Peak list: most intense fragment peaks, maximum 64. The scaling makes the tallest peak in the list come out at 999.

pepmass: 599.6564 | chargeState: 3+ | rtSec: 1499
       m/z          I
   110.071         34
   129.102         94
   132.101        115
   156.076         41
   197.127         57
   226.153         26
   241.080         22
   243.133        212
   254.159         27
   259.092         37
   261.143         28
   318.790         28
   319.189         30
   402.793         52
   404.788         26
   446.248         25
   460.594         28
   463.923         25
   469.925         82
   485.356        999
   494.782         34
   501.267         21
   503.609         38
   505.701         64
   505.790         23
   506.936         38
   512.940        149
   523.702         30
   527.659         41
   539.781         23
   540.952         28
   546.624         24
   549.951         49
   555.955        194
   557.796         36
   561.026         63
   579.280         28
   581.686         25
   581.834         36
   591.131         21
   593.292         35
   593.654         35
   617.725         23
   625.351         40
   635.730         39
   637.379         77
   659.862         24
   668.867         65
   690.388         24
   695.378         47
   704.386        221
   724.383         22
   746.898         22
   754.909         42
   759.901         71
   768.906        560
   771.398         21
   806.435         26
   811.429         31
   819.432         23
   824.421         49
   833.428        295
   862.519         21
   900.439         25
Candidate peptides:
  PRKPSAPKKGDSSAEEL: near certain, 99%
Mods: none
Calculated mass: 1795.9428 Da
Share of listed intensity explained: 43%
Cleavages seen: 9 of 16
Species: Homo sapiens
Order not shown by the fragments: P1-R2, K3-A6, P7-K8, K9-D11
Peak annotations: y1 (132.101); internal KP (226.153); internal EE-18 (241.080); y2-18 (243.133); b2 (254.159); internal EE (259.092); y2 (261.143); b6(2+) (319.189); b11(2+) (581.834); precursor-18(3+) (593.654); b12(2+) (625.351); b6 (637.379); b13-18(2+) (659.862); b13(2+) (668.867); b14-18(2+) (695.378); b14(2+) (704.386); b15-18(2+) (759.901); b15(2+) (768.906); b16-18(2+) (824.421); b16(2+) (833.428); b8 (862.519)

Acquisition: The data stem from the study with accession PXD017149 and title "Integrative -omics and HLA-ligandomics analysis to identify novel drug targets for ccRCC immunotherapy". The biological material was derived from Homo sapiens. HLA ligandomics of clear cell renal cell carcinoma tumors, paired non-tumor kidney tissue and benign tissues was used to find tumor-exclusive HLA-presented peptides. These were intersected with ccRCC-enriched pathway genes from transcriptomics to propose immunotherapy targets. Sample details: material: tumor tissue; clinical group: clear cell renal cell carcinoma; extract: HLA class II peptides (Tü39 and L243 immunoprecipitation). Note that the peptides were measured with no protease digestion. Fragmentation was carried out by HCD, with LTQ Orbitrap as the instrument.